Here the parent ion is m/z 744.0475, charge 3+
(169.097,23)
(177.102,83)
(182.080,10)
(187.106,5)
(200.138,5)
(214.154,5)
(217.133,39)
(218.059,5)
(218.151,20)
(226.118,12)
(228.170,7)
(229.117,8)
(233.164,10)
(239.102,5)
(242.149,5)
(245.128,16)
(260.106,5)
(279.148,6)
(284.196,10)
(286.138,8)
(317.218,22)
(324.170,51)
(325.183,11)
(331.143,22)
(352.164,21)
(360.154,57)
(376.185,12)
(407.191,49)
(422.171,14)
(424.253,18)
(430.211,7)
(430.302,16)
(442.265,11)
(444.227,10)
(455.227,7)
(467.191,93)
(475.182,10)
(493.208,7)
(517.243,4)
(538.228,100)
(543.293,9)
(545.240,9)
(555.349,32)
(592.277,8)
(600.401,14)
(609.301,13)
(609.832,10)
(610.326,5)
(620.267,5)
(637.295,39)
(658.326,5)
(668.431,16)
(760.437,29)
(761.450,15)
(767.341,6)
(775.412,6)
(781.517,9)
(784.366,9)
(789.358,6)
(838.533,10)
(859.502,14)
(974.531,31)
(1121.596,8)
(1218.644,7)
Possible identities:
- (+57.02)-FFDAVFLDPFDVC(+57.02)GLIVAK, probability 0.75
Neutral mass: 2229.121 Da
Identified fragments:
- y2 +AK, 218.151
- y3 +V, 317.218
- y4 +I, 430.302
- y6 +GL, 600.401
- y7 +C(+57.02), 760.437
- y8 +V, 859.502
- y9 +D, 974.531
- y10 +F, 1121.596
- y11 +P, 1218.644
- y11^2, 609.832
- b2 +(+57.02)-FF, 352.164
- b3 +D, 467.191
- b4 +A, 538.228
- b5 +V, 637.295
- b6 +F, 784.366
- y2-18, 200.138
- a1, 177.102
- a2, 324.170
- a5, 609.301
- internal PF-28, 217.133
- internal C(+57.02)G, 218.059
- internal LD, 229.117
- internal PF, 245.128
- internal VC(+57.02), 260.106
- internal GLI, 284.196
- internal DAV, 286.138
- internal C(+57.02)GL, 331.143
- internal DPF, 360.154
- internal FLD, 376.185
- internal VC(+57.02)GL, 430.211
- internal C(+57.02)GLI, 444.227
- internal DPFD, 475.182

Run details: The proteins had been digested by trypsin. The technique used to fragment the peptides was HCD.